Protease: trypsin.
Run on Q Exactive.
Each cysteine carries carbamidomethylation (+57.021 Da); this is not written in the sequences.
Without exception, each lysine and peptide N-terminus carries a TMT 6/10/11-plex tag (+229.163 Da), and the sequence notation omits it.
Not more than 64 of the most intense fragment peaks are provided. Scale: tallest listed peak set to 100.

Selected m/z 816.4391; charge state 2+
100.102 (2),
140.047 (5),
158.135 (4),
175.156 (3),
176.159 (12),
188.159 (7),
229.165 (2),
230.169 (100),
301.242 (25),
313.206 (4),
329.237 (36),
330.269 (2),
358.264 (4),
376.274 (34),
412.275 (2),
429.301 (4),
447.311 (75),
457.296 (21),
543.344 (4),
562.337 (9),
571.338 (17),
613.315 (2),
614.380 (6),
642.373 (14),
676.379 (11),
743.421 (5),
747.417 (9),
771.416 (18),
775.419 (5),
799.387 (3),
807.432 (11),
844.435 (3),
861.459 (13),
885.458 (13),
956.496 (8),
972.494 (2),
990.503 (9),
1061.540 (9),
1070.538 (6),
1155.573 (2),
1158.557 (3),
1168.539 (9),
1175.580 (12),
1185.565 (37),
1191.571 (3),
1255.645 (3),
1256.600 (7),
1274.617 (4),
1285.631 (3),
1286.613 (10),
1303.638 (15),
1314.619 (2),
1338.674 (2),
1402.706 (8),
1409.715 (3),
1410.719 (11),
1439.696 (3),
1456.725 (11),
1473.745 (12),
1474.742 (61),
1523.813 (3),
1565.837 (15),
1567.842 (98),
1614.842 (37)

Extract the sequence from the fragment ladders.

The precursor, m/z 816.4391 with charge state 2+, has neutral mass 1630.864 Da.

y ions in order from the C-terminus, measured from water plus a proton (19.018):
y1 376.274: +357.256 = K(+229.16)
y2 447.311: +71.037 = A
y3 562.337: +115.026 = D
y4 676.379: +114.042 = N
y5 747.417: +71.038 = A
y6 861.459: +114.042 = N
y7 990.503: +129.044 = E
y8 1061.540: +71.037 = A
y9 1175.580: +114.040 = N
y10 1303.638: +128.058 = Q
Gap between the last y ion and the whole peptide (MH+): 328.23 = V with the terminal +229.16

b series, read from the N-terminus, beginning at a proton (1.007):
b1 329.237: +328.230 = V with the terminal +229.16
b2 457.296: +128.059 = Q
b3 571.338: +114.042 = N
b4 642.373: +71.035 = A
b5 771.416: +129.043 = E
b6 885.458: +114.042 = N
b7 956.496: +71.038 = A
b8 1070.538: +114.042 = N
b9 1185.565: +115.027 = D
b10 1256.600: +71.035 = A
Last b ion to whole peptide (MH+, less water): 357.26 = K(+229.16)

Match = VQNAENANDAK, mass (calc.) = 1630.868 Da.

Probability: 99%
Peak labels: 376.27 [y1], 447.31 [y2], 562.34 [y3], 676.38 [y4], 747.42 [y5], 861.46 [y6], 990.50 [y7], 1061.54 [y8], 1175.58 [y9], 1303.64 [y10], 329.24 [b1], 457.30 [b2], 571.34 [b3], 642.37 [b4], 771.42 [b5], 885.46 [b6], 956.50 [b7], 1070.54 [b8], 1185.57 [b9], 1256.60 [b10], 358.26 [y1-H2O], 844.44 [y6-NH3], 972.49 [y7-H2O], 1158.56 [y9-NH3], 1285.63 [y10-H2O], 1286.61 [y10-NH3], 1168.54 [b9-NH3], 301.24 [a1], 429.30 [a2], 543.34 [a3], 614.38 [a4], 743.42 [a5], 807.43 [p-H2O 2+], 230.17 [intact tag]